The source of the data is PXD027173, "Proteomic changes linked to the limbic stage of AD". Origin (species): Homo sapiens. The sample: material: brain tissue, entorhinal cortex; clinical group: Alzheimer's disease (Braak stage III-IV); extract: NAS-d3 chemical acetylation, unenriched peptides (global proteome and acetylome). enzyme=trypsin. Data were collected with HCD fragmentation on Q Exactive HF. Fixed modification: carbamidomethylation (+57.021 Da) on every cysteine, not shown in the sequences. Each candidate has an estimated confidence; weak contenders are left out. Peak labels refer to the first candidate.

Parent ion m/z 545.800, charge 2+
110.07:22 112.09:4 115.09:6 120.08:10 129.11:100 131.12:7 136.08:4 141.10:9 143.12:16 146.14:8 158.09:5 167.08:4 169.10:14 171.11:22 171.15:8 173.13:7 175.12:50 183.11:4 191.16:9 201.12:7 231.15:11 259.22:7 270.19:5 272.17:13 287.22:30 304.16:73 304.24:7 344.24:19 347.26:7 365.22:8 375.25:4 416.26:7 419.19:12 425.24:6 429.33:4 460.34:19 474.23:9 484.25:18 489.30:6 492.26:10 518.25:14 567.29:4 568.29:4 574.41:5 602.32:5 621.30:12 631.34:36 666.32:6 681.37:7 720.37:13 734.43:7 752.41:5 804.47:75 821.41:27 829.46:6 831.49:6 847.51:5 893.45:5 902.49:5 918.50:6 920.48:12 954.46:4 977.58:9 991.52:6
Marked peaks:
175.12,y1
272.17,y2
492.26,y4
621.30,y5
720.37,y6
821.41,y7
920.48,y8
991.52,y9
171.11,b2
158.09,y1-NH3
143.12,a2
112.09,immonium R-NH3
136.08,immonium Y
Candidates:
1) VAVTVEYGPR [0.99]
Modified residues: none
Theoretical neutral mass: 1089.5819 Da
Protein match: Intercellular adhesion molecule 5 (ICAM5, Q9UMF0)
Protein positions: 565-574
Taxon: Homo sapiens
Neutral mass: 1089.585 Da
Specificity: one end was not made by the enzyme